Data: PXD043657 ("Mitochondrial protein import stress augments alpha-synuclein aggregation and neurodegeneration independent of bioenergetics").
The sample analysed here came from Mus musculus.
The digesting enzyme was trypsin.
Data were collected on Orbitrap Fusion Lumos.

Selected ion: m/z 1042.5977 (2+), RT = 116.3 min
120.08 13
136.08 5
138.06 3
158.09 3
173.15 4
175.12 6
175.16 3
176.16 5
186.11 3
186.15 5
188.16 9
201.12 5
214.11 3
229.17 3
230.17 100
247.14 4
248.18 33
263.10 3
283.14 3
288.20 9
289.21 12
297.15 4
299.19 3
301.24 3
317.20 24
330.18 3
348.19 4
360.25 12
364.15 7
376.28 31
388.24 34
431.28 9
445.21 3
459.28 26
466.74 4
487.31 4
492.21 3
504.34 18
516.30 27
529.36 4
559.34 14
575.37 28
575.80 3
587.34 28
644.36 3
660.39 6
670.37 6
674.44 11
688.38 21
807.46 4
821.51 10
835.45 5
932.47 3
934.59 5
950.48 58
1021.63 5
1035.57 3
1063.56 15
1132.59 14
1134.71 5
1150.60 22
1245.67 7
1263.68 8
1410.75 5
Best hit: (+229.16)-SAAGATFDLSLFVAQK(+229.16)
Assignment confidence: 0.99
PTMs: a TMT 6/10/11-plex tag on the N-terminus and a TMT 6/10/11-plex tag on K16
Chemical formula: C90[13C]8H156N20[15N]2O27
Theoretical neutral mass: 2083.1719 Da
Precursor mass error: +4.3 ppm
Intensity explained: 83%
Protein match: Mitochondrial import receptor subunit TOM22 homolog (Tomm22, Q9CPQ3)
Location: 61-76
Measured neutral mass: 2083.181 Da
Order not fixed by the main ion series: none
Ions assigned: 120.08 = immonium F, 201.12 = internal LS, 230.17 = whole tag, 247.14 = internal FV, 263.10 = internal FD, 289.21 = a1+, 317.20 = b1+, 330.18 = internal SLF-H2O, 348.19 = internal SLF, 360.25 = a2+, 364.15 = internal TFD, 376.28 = y1+, 388.24 = b2+, 431.28 = a3+, 459.28 = b3+, 487.31 = y2-NH3+, 504.34 = y2+, 516.30 = b4+, 559.34 = y8-NH3++, 575.37 = y3+, 587.34 = b5+, 660.39 = a6+, 670.37 = b6-H2O+, 674.44 = y4+, 688.38 = b6+, 807.46 = a7+, 821.51 = y5+, 835.45 = b7+, 932.47 = b8-H2O+, 934.59 = y6+, 950.48 = b8+, 1021.63 = y7+, 1035.57 = a9+, 1063.56 = b9+, 1132.59 = b10-H2O+, 1134.71 = y8+, 1150.60 = b10+, 1245.67 = b11-H2O+, 1263.68 = b11+, 1410.75 = b12+